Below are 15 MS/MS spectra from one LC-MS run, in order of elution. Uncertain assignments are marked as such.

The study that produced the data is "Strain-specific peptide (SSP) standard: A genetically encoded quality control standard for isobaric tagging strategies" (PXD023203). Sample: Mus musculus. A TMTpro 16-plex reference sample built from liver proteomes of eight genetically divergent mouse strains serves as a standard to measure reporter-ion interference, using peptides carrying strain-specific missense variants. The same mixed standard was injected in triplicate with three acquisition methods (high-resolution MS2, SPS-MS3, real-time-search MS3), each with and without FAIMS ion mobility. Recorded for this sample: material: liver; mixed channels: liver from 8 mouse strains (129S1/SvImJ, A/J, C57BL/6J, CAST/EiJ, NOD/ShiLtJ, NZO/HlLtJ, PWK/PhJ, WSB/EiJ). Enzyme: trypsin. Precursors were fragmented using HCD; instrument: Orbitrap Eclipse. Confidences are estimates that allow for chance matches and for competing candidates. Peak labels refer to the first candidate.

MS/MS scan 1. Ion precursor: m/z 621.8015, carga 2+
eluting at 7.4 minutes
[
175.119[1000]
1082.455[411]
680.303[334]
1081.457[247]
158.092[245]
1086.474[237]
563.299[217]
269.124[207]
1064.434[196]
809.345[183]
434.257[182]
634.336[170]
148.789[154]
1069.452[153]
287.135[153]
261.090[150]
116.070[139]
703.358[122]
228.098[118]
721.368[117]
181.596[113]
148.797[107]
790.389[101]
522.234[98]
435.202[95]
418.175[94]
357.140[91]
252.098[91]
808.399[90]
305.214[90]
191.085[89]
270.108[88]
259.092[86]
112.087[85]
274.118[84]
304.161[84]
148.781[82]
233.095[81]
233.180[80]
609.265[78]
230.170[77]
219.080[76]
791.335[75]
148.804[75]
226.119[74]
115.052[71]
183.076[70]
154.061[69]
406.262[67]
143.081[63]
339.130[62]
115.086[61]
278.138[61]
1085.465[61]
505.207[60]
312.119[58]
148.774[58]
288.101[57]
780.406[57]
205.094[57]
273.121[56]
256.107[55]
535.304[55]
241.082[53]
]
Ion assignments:
| m/z | ion |
|---|---|
| 175.119 | y(1) |
| 304.161 | y(2) |
| 435.202 | y(3) |
| 522.234 | y(4) |
| 609.265 | y(5) |
| 680.303 | y(6) |
| 809.345 | y(7) |
| 434.257 | b(1) |
| 563.299 | b(2) |
| 634.336 | b(3) |
| 721.368 | b(4) |
| 808.399 | b(5) |
| 158.092 | y(1)-NH3 |
| 287.135 | y(2)-NH3 |
| 418.175 | y(3)-NH3 |
| 505.207 | y(4)-NH3 |
| 791.335 | y(7)-H2O |
| 703.358 | b(4)-H2O |
| 790.389 | b(5)-H2O |
| 406.262 | a(1) |
| 535.304 | a(2) |
| 780.406 | a(5) |
| 191.085 | int. SM-CO |
| 219.080 | int. SM |
| 233.095 | int. ME-CO |
| 261.090 | int. ME |
| 112.087 | imm R-NH3 |
| 305.214 | whole tag |
Sequences that fit:
#1 [TMTpro]-EEASSMER	almost certain, 99%
Calculated mass: 1241.5883 Da; Cleavages seen: 7 of 7; Organism: Mus musculus

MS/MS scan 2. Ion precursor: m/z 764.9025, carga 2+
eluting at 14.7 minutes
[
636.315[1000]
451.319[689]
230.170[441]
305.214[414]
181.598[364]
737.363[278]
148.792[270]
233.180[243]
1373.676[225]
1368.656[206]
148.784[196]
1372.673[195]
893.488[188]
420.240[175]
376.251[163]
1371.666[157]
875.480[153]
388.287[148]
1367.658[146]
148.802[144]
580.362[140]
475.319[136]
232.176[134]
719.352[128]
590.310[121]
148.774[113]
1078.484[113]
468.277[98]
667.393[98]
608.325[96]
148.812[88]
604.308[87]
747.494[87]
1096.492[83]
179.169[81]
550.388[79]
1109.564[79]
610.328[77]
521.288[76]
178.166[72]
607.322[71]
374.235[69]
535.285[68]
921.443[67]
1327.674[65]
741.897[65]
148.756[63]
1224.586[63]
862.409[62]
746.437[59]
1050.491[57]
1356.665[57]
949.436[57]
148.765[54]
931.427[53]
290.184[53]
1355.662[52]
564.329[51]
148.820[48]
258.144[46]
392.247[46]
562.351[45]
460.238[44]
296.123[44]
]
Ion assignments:
| m/z | ion |
|---|---|
| 451.319 | y(1) |
| 580.362 | y(2) |
| 667.393 | y(3) |
| 893.488 | y(5) |
| 1109.564 | y(7) |
| 420.240 | b(1) |
| 521.288 | b(2) |
| 636.315 | b(3) |
| 862.409 | b(5) |
| 949.436 | b(6) |
| 1078.484 | b(7) |
| 562.351 | y(2)-H2O |
| 746.437 | y(4)-H2O |
| 875.480 | y(5)-H2O |
| 931.427 | b(6)-H2O |
| 392.247 | a(1) |
| 608.325 | a(3) |
| 921.443 | a(6) |
| 1050.491 | a(7) |
| 305.214 | whole tag |
Sequences that fit:
#1 [TMTpro]-S[Formyl]TDEPSEK[TMTpro]	more likely than not, 75%
#2 [TMTpro]-ST[Formyl]DEPSEK[TMTpro]	less likely, 15%
Same sequence; the site is what is uncertain.
Organism: Mus musculus

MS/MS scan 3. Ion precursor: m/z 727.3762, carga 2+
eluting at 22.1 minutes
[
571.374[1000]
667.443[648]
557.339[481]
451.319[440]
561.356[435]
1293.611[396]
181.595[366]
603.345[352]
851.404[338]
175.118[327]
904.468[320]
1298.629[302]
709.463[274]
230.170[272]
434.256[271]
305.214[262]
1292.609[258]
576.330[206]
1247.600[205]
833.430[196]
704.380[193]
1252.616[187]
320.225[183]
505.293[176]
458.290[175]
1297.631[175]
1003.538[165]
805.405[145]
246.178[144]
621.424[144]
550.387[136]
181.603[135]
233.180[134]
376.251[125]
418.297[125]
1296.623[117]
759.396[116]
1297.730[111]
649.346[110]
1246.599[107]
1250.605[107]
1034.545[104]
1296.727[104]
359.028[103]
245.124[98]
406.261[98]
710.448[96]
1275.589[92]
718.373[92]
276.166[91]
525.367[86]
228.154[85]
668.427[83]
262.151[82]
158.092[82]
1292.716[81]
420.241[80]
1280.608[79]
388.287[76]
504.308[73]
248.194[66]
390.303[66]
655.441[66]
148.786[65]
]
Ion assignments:
| m/z | ion |
|---|---|
| 175.118 | y(1) |
| 262.151 | y(2) |
| 603.345 | y(5) |
| 718.373 | y(6) |
| 805.405 | y(7) |
| 649.346 | b(4) |
| 851.404 | b(6) |
| 158.092 | y(1)-NH3 |
| 245.124 | y(2)-NH3 |
| 305.214 | whole tag |
Sequences that fit:
#1 [TMTpro]-GGTESDLT[Formyl]VSR	about even, 40%

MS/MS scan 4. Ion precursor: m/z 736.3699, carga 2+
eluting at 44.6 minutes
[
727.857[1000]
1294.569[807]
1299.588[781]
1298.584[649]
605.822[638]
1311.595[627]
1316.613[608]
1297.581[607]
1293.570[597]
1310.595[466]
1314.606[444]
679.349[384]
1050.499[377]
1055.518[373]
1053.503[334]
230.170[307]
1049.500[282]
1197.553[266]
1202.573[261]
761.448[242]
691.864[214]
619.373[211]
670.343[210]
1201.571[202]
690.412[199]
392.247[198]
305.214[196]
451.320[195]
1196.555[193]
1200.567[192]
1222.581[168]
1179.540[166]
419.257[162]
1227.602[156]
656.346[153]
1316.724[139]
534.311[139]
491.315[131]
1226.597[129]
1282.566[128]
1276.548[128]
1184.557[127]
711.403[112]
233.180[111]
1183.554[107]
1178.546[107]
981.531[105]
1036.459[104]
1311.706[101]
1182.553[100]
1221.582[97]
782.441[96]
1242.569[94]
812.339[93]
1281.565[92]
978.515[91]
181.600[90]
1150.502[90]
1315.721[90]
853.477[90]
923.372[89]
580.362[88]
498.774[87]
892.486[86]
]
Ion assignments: no ion series assigned
Sequences that fit: no peptide assigned

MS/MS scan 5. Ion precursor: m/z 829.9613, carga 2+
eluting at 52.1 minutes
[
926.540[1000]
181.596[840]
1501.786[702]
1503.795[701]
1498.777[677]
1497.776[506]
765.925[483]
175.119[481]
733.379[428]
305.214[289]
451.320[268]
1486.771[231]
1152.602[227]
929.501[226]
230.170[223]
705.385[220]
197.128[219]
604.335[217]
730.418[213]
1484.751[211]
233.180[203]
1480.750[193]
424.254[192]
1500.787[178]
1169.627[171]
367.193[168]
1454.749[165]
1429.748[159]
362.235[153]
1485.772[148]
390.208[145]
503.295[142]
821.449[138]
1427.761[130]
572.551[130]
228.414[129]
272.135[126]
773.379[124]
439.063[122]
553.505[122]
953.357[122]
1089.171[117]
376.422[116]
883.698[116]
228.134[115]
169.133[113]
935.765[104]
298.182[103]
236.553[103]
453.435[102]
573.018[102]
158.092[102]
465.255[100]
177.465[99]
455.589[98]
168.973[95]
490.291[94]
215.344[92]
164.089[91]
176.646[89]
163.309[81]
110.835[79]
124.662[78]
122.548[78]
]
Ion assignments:
| m/z | ion |
|---|---|
| 175.119 | y(1) |
| 390.208 | y(3) |
| 503.295 | y(4) |
| 730.418 | y(6) |
| 926.540 | y(8) |
| 1169.627 | y(10) |
| 362.235 | b(1) |
| 490.291 | b(2) |
| 604.335 | b(3) |
| 733.379 | b(4) |
| 929.501 | b(6) |
| 158.092 | y(1)-NH3 |
| 272.135 | y(2)-NH3 |
| 1152.602 | y(10)-NH3 |
| 705.385 | a(4) |
| 821.449 | p-NH3++ |
| 424.254 | int. PVLN |
| 305.214 | whole tag |
Sequences that fit:
#1 [TMTpro]-GQNQ[Deamidated]PVLNITNR	almost certain, 99%
Calculated mass: 1657.9072 Da; Cleavages seen: 8 of 11; Organism: Mus musculus

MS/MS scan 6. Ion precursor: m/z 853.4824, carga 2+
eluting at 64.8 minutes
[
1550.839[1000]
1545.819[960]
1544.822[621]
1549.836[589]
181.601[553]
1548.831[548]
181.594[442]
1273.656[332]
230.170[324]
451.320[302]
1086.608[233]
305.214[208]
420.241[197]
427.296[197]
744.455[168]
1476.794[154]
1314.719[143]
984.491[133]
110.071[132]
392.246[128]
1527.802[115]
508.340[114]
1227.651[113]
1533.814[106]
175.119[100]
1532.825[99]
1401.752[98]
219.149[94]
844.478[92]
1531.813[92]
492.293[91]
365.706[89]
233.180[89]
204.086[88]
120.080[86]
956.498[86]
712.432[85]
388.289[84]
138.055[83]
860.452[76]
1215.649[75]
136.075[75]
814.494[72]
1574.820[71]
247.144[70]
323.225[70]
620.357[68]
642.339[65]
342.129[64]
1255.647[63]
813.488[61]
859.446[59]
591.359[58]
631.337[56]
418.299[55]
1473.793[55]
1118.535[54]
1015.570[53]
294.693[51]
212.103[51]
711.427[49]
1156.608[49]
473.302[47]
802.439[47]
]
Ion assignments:
| m/z | ion |
|---|---|
| 451.320 | y(1) |
| 1015.570 | y(7) |
| 1086.608 | y(8) |
| 1215.649 | y(9) |
| 1314.719 | y(10) |
| 392.246 | b(1) |
| 620.357 | b(3) |
| 984.491 | b(7) |
| 1255.647 | b(10) |
| 473.302 | b(2)-H2O |
| 956.498 | a(7) |
| 1227.651 | a(10) |
| 844.478 | p-H2O++ |
| 305.214 | whole tag |
Sequences that fit:
#1 [TMTpro]-SVEAAAELSAK[TMTpro], carrying a sodium ion in place of a proton (+21.982 Da) at an undetermined site	about even, 40%

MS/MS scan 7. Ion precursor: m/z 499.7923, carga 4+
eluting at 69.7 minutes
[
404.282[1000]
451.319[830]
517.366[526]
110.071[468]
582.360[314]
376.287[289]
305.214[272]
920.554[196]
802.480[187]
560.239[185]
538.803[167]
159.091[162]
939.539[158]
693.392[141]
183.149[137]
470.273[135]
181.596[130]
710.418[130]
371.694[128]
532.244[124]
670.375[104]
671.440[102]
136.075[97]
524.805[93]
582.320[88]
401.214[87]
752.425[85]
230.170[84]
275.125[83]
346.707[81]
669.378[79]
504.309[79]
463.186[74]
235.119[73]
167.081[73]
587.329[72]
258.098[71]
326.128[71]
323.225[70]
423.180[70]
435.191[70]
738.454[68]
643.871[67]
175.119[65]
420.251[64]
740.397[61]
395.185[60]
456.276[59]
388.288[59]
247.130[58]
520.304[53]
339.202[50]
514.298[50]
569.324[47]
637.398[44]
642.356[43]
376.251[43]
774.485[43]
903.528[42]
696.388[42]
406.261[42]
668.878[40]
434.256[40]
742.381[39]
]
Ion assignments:
| m/z | ion |
|---|---|
| 451.319 | y(1) |
| 582.360 | y(2) |
| 710.418 | y(3) |
| 920.554 | y(5) |
| 740.397 | y(10)++ |
| 404.282 | b(1) |
| 517.366 | b(2) |
| 671.440 | b(4) |
| 802.480 | b(5) |
| 939.539 | b(6) |
| 470.273 | b(6)++ |
| 538.803 | b(7)++ |
| 587.329 | b(8)++ |
| 643.871 | b(9)++ |
| 693.392 | y(3)-NH3 |
| 903.528 | y(5)-NH3 |
| 376.287 | a(1) |
| 774.485 | a(5) |
| 235.119 | int. HP |
| 247.130 | int. HH-CO |
| 275.125 | int. HH |
| 326.128 | int. GMH |
| 339.202 | int. PIQ |
| 423.180 | int. PGMH |
| 463.186 | int. GMHH |
| 560.239 | int. PGMHH |
| 110.071 | imm H |
| 305.214 | whole tag |
Sequences that fit:
#1 [TMTpro]-VLPGMHHPIQMK[TMTpro]	almost certain, 99%
Calculated mass: 1995.1407 Da; Cleavages seen: 10 of 11; Organism: Mus musculus

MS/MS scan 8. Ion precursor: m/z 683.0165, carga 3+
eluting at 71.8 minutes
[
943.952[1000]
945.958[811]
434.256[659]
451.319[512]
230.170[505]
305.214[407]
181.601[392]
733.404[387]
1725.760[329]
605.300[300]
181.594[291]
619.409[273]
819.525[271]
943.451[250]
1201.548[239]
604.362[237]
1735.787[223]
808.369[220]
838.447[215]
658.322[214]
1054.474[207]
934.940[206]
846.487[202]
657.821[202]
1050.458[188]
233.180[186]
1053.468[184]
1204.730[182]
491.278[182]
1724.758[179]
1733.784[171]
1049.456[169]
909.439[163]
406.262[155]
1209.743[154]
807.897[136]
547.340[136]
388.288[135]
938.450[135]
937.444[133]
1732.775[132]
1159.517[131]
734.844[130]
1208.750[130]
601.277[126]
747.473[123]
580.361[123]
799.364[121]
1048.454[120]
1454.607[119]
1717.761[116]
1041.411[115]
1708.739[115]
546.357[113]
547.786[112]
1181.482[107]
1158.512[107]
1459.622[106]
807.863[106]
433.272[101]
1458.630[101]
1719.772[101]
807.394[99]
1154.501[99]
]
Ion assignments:
| m/z | ion |
|---|---|
| 451.319 | y(1) |
| 580.361 | y(2) |
| 838.447 | y(4) |
| 1201.548 | y(7) |
| 601.277 | y(7)++ |
| 657.821 | y(8)++ |
| 807.394 | y(11)++ |
| 434.256 | b(1) |
| 491.278 | b(2) |
| 604.362 | b(3) |
| 733.404 | b(4) |
| 846.487 | b(5) |
| 406.262 | a(1) |
| 305.214 | whole tag |
| 658.322 | y(8)++ 13C |
| 807.897 | y(11)++ 13C |
Sequences that fit:
#1 [TMTpro]-EGLELPEDEEEK[TMTpro] plus a sodium ion in place of a proton (+21.982 Da), site not determined	highly likely, 90%

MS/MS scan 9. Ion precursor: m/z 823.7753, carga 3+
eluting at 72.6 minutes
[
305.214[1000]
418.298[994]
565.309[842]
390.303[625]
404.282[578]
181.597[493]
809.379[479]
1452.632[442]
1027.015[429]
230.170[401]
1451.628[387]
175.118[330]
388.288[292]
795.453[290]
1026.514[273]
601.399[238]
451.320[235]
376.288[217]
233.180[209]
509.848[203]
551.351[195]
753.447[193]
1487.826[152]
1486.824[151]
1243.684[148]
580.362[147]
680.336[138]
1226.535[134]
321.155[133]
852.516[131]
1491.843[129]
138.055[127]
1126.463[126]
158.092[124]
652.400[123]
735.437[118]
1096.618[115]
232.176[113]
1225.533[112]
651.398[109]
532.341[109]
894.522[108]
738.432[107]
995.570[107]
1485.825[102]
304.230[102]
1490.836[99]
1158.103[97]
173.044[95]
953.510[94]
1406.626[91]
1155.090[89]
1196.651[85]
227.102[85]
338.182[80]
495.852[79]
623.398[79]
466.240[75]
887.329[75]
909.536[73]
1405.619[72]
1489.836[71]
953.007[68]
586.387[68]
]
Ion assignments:
| m/z | ion |
|---|---|
| 175.118 | y(1) |
| 338.182 | y(2) |
| 466.240 | y(3) |
| 565.309 | y(4) |
| 680.336 | y(5) |
| 809.379 | y(6) |
| 1126.463 | y(9) |
| 1225.533 | y(10) |
| 1451.628 | y(12) |
| 1026.514 | y(15)++ |
| 418.298 | b(1) |
| 586.387 | b(3) |
| 509.848 | b(4)++ |
| 953.007 | b(12)++ |
| 158.092 | y(1)-NH3 |
| 321.155 | y(2)-NH3 |
| 390.303 | a(1) |
| 601.399 | int. PAK[TMTpro] |
| 305.214 | whole tag |
| 953.510 | b(12)++ 13C |
| 1027.015 | y(15)++ 13C |
| 1226.535 | y(10) 13C |
| 1452.632 | y(12) 13C |
Sequences that fit:
#1 [TMTpro]-LPAK[TMTpro]PEVS[Formyl]SDEDVQYR	about even, 45%
#2 [TMTpro]-LPAK[TMTpro]PEVSS[Formyl]DEDVQYR	about even, 45%
Same sequence; the site is what is uncertain.
Organism: Mus musculus

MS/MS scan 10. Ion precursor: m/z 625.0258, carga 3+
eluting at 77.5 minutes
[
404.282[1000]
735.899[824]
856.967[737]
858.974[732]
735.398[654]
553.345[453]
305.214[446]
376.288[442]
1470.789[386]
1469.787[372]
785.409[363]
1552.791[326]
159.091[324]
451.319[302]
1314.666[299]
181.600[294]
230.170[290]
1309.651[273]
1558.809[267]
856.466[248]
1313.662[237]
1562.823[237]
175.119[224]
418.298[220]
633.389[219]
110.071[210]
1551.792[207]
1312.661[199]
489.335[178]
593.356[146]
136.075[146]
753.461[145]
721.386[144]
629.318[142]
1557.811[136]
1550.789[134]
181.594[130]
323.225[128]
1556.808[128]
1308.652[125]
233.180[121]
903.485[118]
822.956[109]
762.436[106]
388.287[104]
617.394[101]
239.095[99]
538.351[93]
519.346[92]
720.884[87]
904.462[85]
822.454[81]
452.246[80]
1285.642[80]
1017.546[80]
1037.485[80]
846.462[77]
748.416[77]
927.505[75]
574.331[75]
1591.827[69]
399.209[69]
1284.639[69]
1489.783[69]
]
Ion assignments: no ion series assigned
Sequences that fit: no reliable match

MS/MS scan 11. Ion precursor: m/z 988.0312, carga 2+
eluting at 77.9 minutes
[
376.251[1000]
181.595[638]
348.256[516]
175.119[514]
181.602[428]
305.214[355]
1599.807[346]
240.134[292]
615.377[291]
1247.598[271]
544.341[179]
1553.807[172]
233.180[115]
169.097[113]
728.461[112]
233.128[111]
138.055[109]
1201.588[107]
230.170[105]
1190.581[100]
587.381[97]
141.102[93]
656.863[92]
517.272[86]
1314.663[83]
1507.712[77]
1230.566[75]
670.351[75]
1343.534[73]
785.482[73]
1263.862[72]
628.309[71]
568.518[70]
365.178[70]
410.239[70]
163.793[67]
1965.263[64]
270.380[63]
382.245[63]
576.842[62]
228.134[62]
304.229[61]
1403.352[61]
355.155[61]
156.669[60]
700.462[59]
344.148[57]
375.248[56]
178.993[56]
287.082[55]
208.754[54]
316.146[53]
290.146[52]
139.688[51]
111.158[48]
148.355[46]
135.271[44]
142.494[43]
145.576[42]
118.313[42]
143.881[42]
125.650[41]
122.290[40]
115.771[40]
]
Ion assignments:
| m/z | ion |
|---|---|
| 175.119 | y(1) |
| 290.146 | y(2) |
| 517.272 | y(4) |
| 1190.581 | y(10) |
| 1247.598 | y(11) |
| 1599.807 | y(15) |
| 376.251 | b(1) |
| 544.341 | b(3) |
| 615.377 | b(4) |
| 728.461 | b(5) |
| 785.482 | b(6) |
| 670.351 | y(6)-NH3 |
| 1230.566 | y(11)-NH3 |
| 348.256 | a(1) |
| 587.381 | a(4) |
| 700.462 | a(5) |
| 141.102 | int. PA-CO |
| 169.097 | int. PA |
| 228.134 | int. VQ |
| 240.134 | int. PAA |
| 410.239 | int. PAAIG |
| 305.214 | whole tag |
Sequences that fit:
#1 [TMTpro]-APAAIGPYS[Formyl]QAVQVDR	highly likely, 85%
Calculated mass: 1974.0495 Da; Cleavages seen: 8 of 15; Organism: Mus musculus

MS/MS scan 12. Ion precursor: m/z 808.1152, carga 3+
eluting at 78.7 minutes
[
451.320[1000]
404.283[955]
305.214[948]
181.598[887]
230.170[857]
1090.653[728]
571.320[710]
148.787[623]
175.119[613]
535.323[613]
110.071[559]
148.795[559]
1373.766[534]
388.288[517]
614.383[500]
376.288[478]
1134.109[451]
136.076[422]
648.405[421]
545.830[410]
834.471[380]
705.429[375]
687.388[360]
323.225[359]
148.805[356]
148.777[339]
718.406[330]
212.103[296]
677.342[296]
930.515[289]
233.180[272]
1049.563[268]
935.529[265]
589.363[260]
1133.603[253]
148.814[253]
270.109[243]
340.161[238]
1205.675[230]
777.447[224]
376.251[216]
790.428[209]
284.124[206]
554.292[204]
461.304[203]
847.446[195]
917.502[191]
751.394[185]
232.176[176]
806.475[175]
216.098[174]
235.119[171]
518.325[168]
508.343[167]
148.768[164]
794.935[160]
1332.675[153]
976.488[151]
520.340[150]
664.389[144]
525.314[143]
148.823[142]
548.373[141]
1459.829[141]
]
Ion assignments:
| m/z | ion |
|---|---|
| 175.119 | y(1) |
| 571.320 | y(5) |
| 1090.653 | y(7) |
| 545.830 | y(7)++ |
| 1205.675 | y(8) |
| 1373.766 | y(10) |
| 687.388 | y(10)++ |
| 794.935 | y(12)++ |
| 404.283 | b(1) |
| 535.323 | b(2) |
| 648.405 | b(3) |
| 705.429 | b(4) |
| 834.471 | b(5) |
| 1049.563 | b(7) |
| 1332.675 | b(10) |
| 554.292 | y(5)-NH3 |
| 917.502 | b(6)-H2O |
| 376.288 | a(1) |
| 806.475 | a(5) |
| 284.124 | int. PAD |
| 305.214 | whole tag |
Sequences that fit:
#1 [TMTpro]-VMLGETNPADSK[TMTpro]PGT[Formyl]IR	highly likely, 85%
Calculated mass: 2421.3183 Da; Cleavages seen: 10 of 16

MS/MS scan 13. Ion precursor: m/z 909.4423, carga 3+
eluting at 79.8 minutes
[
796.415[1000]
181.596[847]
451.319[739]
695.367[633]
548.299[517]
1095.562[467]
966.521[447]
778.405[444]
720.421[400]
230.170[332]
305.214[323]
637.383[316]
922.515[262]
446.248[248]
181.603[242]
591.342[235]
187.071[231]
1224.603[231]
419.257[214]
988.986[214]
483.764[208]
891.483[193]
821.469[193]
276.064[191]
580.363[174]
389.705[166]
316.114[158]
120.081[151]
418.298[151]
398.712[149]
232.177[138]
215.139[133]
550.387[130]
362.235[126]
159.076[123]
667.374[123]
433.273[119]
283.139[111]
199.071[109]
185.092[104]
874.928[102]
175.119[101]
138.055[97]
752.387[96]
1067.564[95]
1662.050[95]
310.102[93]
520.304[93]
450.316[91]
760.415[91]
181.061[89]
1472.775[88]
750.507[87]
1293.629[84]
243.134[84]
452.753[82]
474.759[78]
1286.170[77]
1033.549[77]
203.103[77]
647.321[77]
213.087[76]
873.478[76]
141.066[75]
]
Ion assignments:
| m/z | ion |
|---|---|
| 451.319 | y(1) |
| 580.363 | y(2) |
| 637.383 | y(3) |
| 419.257 | b(1) |
| 548.299 | b(2) |
| 695.367 | b(3) |
| 796.415 | b(4) |
| 966.521 | b(6) |
| 1095.562 | b(7) |
| 1224.603 | b(8) |
| 720.421 | y(4)-H2O |
| 778.405 | b(4)-H2O |
| 891.483 | b(5)-H2O |
| 520.304 | a(2) |
| 667.374 | a(3) |
| 1067.564 | a(7) |
| 141.066 | int. TG-H2O |
| 159.076 | int. TG |
| 187.071 | int. GE |
| 215.139 | int. TL |
| 243.134 | int. EL |
| 316.114 | int. GEE |
| 120.081 | imm F |
| 305.214 | whole tag |
Sequences that fit:
#1 [TMTpro]-NEFTLGEEC[Carbamidomethyl]ELETMTGEK[TMTpro] as its M+1 isotope	almost certain, 99%
Calculated mass: 2724.3119 Da; Cleavages seen: 10 of 17; Organism: Mus musculus

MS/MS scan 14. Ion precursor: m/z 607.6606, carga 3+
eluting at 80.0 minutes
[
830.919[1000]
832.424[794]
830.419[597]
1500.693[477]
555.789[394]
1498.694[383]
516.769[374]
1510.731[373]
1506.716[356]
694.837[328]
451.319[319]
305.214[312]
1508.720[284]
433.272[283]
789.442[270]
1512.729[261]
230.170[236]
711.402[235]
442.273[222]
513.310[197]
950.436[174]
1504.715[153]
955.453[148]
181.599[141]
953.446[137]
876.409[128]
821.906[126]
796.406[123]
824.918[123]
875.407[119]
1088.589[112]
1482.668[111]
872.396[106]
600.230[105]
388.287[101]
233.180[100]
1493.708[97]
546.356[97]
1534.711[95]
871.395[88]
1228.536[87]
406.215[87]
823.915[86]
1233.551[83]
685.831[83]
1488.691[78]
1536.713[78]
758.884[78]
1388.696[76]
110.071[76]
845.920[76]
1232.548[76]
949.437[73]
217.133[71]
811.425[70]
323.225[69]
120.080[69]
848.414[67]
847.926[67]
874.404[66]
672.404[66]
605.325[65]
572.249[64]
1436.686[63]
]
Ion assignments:
| m/z | ion |
|---|---|
| 451.319 | y(1) |
| 711.402 | y(3) |
| 848.414 | y(4) |
| 516.769 | y(6)++ |
| 1388.696 | y(9) |
| 433.272 | b(1) |
| 546.356 | b(2) |
| 789.442 | b(4) |
| 305.214 | whole tag |
Sequences that fit:
#1 [TMTpro]-QIQDAIDMEK[TMTpro] with a sodium ion in place of a proton (+21.982 Da) (unlocalised)	about even, 40%

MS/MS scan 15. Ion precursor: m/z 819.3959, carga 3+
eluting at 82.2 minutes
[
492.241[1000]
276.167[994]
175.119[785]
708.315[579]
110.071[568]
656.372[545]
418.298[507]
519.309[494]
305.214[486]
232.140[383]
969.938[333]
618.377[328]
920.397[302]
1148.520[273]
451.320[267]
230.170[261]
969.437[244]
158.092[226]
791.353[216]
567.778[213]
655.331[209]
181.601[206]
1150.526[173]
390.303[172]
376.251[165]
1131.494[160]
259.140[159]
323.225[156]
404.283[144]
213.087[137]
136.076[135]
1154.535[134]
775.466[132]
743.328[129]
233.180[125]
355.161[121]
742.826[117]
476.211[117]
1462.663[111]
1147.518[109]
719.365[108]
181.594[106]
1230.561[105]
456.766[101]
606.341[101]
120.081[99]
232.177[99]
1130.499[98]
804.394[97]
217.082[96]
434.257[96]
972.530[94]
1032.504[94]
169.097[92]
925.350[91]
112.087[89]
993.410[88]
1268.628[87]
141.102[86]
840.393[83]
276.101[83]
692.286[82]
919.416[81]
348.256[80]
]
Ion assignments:
| m/z | ion |
|---|---|
| 175.119 | y(1) |
| 276.167 | y(2) |
| 492.241 | y(4) |
| 708.315 | y(6) |
| 920.397 | y(8) |
| 1147.518 | y(10) |
| 742.826 | y(13)++ |
| 969.437 | y(18)++ |
| 404.283 | b(1) |
| 519.309 | b(2) |
| 618.377 | b(3) |
| 972.530 | b(7) |
| 158.092 | y(1)-NH3 |
| 259.140 | y(2)-NH3 |
| 1130.499 | y(10)-NH3 |
| 141.102 | int. PA-CO |
| 169.097 | int. PA |
| 213.087 | int. PD |
| 217.082 | int. DT |
| 355.161 | int. PAAD |
| 112.087 | imm R-NH3 |
| 305.214 | whole tag |
| 743.328 | y(13)++ 13C |
| 969.938 | y(18)++ 13C |
Sequences that fit:
#1 [TMTpro]-VDVPAADLSDQVPDTDSETR with a sodium ion in place of a proton (+21.982 Da) (unlocalised)	highly likely, 90%
Organism: Mus musculus